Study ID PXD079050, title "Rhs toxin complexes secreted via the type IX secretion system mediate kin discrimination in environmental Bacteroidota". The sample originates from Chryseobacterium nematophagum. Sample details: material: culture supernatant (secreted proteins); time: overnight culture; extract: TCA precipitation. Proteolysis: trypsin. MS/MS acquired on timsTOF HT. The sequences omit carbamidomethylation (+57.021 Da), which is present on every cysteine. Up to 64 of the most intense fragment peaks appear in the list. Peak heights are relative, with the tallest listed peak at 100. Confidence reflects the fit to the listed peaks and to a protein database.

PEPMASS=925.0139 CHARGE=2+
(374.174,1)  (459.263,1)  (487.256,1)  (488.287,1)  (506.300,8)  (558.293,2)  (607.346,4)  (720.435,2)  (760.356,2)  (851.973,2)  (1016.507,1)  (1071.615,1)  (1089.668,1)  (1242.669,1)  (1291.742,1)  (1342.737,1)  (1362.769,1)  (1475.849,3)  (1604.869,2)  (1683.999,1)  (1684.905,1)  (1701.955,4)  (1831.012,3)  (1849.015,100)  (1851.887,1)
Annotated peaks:
  374.174 b3
  459.263 a4
  487.256 b4
  488.287 y4-H2O
  506.300 y4
  558.293 b5
  607.346 y5
  720.435 y6
  760.356 b7
  851.973 b15++
  1016.507 b9
  1089.668 y9
  1242.669 b11
  1291.742 y11
  1362.769 y12
  1475.849 y13
  1604.869 y14
  1684.905 b15-H2O
  1701.955 y15
  1849.015 prec
Proposed sequence: FPELASDKQLLTPYVK (99%)
Modified residues: none
Calculated mass: 1848.0033 Da
Precursor error: +5.4 ppm
Cleavages seen: 11 of 15
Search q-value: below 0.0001
Precursor neutral mass: 1848.013 Da
Order not shown by the fragments: S6-D7, K8-Q9, P13-V15